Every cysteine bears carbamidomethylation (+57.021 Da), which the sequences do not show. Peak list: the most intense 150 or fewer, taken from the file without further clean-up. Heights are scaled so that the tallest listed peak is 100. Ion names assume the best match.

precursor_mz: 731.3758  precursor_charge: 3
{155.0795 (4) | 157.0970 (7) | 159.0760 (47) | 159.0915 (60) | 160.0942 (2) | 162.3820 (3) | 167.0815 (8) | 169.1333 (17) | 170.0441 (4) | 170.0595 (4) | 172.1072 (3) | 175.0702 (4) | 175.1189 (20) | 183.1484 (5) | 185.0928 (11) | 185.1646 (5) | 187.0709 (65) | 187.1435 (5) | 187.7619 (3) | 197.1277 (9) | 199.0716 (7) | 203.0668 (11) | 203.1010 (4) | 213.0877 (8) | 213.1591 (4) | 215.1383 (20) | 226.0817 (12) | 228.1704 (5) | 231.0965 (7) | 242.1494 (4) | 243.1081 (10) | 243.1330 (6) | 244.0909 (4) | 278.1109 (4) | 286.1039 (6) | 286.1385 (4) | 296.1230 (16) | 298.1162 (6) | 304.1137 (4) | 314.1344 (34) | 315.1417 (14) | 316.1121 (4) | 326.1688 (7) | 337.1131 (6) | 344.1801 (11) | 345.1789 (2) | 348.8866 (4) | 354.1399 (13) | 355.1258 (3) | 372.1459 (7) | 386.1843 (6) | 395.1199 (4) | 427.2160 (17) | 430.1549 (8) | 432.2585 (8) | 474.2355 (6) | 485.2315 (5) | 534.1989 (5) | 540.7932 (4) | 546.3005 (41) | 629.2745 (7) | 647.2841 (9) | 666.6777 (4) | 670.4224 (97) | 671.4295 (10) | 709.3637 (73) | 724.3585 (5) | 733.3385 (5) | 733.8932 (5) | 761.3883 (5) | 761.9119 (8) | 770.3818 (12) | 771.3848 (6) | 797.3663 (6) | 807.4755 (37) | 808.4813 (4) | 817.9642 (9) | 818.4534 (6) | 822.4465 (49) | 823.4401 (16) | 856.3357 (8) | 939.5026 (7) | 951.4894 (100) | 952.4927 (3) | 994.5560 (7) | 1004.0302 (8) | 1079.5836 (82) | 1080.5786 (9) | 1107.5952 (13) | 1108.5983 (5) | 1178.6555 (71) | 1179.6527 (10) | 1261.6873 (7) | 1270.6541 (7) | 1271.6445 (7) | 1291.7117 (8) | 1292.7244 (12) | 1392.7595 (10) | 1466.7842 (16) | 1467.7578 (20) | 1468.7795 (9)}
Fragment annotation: 159.08 (a2), 175.12 (y1), 185.16 (int IV-CO), 187.07 (b2), 187.14 (int TI-CO), 197.13 (int TI-H2O), 203.10 (int ET-CO), 213.09 (int ET-H2O), 213.16 (int IV), 215.14 (int TI), 226.08 (int EN-H2O), 228.17 (int VK), 231.10 (int ET), 242.15 (int QL), 243.11 (int NQ), 243.13 (int LE), 244.09 (int EN), 278.11 (int YN), 316.11 (b3), 326.17 (int LET-H2O), 344.18 (int LET), 430.15 (b4), 432.26 (y4), 485.23 (int ENQL), 546.30 (y5), 709.36 (y6), 817.96 (y14++), 822.45 (y7), 951.49 (y8), 952.49 (y8 13C), 1079.58 (y9), 1080.58 (y9 13C), 1178.66 (y10), 1179.65 (y10 13C)
Candidates:
#1 GEENQLETIVKELYNSGLR (confidence 99%)
Mods: none
Molecular formula: C94H154N26O34
Explained intensity: 51%
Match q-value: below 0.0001
Protein's organism: Sordaria macrospora
Neutral mass: 2191.106 Da
Stretches of unproven order: G1-E2, L6-I9, S16-L18

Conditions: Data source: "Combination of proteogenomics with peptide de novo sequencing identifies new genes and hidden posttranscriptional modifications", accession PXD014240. Sample origin: Sordaria macrospora. Sample details: strain: R19027 (wild type); genotype: wild type; genome: PRJNA391581; material: mycelium; time: 7 days; medium: BMM liquid medium; method: trypsin digestion, pH 8. The proteins had been digested by trypsin.